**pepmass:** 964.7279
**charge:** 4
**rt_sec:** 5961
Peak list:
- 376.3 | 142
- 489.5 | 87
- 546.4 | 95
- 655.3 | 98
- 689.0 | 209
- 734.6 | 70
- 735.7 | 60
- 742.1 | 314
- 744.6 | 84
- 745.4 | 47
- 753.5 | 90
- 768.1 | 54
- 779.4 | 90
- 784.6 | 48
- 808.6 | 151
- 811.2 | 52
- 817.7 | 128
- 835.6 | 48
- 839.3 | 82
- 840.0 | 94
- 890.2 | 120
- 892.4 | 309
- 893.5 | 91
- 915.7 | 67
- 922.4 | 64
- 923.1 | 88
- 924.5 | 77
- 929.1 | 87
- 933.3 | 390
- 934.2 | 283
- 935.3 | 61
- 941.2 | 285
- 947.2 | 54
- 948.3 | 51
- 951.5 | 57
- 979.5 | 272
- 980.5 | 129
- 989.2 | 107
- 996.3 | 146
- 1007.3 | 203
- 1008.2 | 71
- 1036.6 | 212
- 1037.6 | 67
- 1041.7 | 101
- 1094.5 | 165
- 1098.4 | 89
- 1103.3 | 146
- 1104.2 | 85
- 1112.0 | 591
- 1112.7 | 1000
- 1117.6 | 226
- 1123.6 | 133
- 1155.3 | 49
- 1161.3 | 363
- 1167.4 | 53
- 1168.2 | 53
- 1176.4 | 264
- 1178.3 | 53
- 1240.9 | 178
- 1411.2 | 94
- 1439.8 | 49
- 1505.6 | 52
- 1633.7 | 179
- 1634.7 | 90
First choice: (tmt)-SQSSC(cam)LSGPNEEQPLFSTGSAQYHQATSTGIK(tmt) [confident]
PTMs: a TMT 6/10/11-plex tag on the N-terminus, carbamidomethylation on C5 and a TMT 6/10/11-plex tag on K32 | Chemical formula: C158[13C]8H261N43[15N]2O58S | Share of listed intensity explained: 55% | Backbone bonds with an ion: 16 of 31 | Source protein: Histone demethylase UTY (UTY, O14607) | Position in protein: 595-626
Fragment ions: 376.3 (y1); 489.5 (y2); 546.4 (y3); 734.6 (y5); 835.6 (y6); 811.2 (y13^2); 890.2 (y15^2); 933.3 (y16^2); 1007.3 (y17^2); 1112.0 (y19^2); 742.1 (y19^3); 1176.4 (y20^2); 784.6 (y20^3); 1240.9 (y21^2); 941.2 (y24^3); 989.2 (y26^3); 779.4 (b5); 892.4 (b6); 979.5 (b7); 1036.6 (b8); 689.0 (b11^2); 1505.6 (b12); 753.5 (b12^2); 1633.7 (b13); 922.4 (b15^2); 996.3 (b16^2); 924.5 (y16-18^2); 951.5 (a7); 893.5 (b6 13C); 980.5 (b7 13C); 1037.6 (b8 13C); 1634.7 (b13 13C)

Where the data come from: The sample was taken from Homo sapiens. Sample details: run type: fraction series; strain: Jurkat; material: cells; health: T-cell acute lymphoblastic leukemia cell line; time: 4 hours; tmt channels: vehicle (DMSO) x3, ALV1 1 µM, ALV2 1 µM; fraction: 8. Proteins were proteolysed with trypsin. Run on Orbitrap Fusion Lumos, fragmented with CID. Low-resolution MS/MS; allow 0.5 m/z on fragment masses.